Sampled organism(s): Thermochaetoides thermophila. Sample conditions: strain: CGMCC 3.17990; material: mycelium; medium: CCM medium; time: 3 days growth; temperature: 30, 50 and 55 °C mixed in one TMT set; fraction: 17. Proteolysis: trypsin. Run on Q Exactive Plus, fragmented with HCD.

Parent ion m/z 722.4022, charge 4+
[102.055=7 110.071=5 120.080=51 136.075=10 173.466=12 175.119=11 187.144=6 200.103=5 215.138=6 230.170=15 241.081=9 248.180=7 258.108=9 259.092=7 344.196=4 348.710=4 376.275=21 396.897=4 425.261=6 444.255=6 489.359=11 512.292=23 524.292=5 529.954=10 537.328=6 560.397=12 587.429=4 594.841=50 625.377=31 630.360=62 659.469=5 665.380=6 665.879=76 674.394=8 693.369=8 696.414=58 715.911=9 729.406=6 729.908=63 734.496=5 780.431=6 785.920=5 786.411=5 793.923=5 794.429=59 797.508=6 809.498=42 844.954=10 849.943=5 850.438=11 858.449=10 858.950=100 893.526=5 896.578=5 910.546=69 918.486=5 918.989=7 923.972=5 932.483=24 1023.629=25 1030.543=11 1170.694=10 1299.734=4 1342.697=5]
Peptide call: [+229.1629]-K[+229.1629]FPGNADAAQEEFLTLALSHLR
Match confidence: confident, 99%
Chemical formula: C125[13C]8H210N32[15N]2O37
Monoisotopic mass: 2885.5805 Da
Error: -0.3 ppm
Intensity explained: 81%
Cleavages seen: 17 of 21
Protein's organism: Chaetomium thermophilum
Stretches of unproven order: P3-A6, H20-L21
Assigned peaks: imm E 102.06, imm H 110.07, imm F 120.08, y1+ 175.12, internal LT-CO 187.14, internal AQ 200.10, internal LT 215.14, tag ion 230.17, internal EE-H2O 241.08, internal QE 258.11, internal EE 259.09, y6++ 348.71, y3+ 425.26, y4+ 512.29, b6++ 537.33, b1+ 587.43, b7++ 594.84, y5+ 625.38, b8++ 630.36, b9++ 665.88, y6+ 696.41, b10++ 729.91, b2+ 734.50, b11-NH3++ 785.92, b11++ 794.43, y7+ 809.50, b12-H2O++ 849.94, b12-NH3++ 850.44, b12++ 858.95, y8-NH3+ 893.53, y8+ 910.55, b13-NH3++ 923.97, b13++ 932.48, y9+ 1023.63, b15-H2O++ 1030.54, y10+ 1170.69, y11+ 1299.73